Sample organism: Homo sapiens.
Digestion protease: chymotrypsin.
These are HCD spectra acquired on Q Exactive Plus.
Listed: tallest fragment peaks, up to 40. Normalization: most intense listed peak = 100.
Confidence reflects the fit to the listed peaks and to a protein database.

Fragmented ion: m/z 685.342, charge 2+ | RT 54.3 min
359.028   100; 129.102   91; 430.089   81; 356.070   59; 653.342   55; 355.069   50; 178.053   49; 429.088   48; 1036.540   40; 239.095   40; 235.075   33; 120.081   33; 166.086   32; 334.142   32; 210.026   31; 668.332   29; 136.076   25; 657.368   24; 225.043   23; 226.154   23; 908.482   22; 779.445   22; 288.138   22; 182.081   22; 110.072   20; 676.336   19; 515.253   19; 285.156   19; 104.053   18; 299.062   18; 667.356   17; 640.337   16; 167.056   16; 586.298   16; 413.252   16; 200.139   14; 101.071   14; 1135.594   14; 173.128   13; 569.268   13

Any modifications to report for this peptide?
Yes, this peptide has oxidation on M1.

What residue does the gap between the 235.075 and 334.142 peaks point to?
Difference 99.067, in line with valine (V) (residue mass 99.068).

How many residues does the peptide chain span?
Number of residues: 11.

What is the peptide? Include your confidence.
M[Oxidation]SVQESLERKF
Estimated probability: 0.99

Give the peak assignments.
y1+ 166.086
y6+ 779.445
y7+ 908.482
y8+ 1036.540
b2+ 235.075
b3+ 334.142
parent-CH4SO++ 653.342
parent-H2O++ 676.336
Imm-Q 101.071
Imm-M 104.053
Imm-F 120.081

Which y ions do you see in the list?
y1, y6, y7 and y8.

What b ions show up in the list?
b2 and b3.

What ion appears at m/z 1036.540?
At m/z 1036.540 the ion is y8+, which denotes the last 8 residues (QESLERKF), charge 1+.

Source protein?
Glutamate dehydrogenase 1, mitochondrial (GLUD1, P00367), residues 468 to 478.